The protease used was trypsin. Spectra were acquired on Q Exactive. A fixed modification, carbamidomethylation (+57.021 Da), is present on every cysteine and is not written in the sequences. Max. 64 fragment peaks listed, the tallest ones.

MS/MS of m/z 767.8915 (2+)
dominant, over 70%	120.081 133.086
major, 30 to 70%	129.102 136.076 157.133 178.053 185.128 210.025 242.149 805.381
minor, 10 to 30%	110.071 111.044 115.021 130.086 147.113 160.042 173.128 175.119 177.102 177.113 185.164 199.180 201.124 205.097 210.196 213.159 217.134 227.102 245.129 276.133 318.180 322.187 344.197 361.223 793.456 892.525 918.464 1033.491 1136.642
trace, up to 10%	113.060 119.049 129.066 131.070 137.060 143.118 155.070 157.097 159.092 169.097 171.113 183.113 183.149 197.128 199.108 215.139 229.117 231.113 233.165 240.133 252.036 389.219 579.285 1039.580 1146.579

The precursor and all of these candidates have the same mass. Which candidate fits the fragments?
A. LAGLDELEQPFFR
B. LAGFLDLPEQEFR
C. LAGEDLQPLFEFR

Answer: B

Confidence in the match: good
Peak annotations: immonium F 120.081; y6 805.381; b2 185.128; b3 242.149; a2 157.133; y7 918.464; y1 175.119; a4 361.223; AGF internal 276.133; y2 322.187; y8 1033.491; GFL internal 318.180; y4 579.285; b4 389.219; y9 1146.579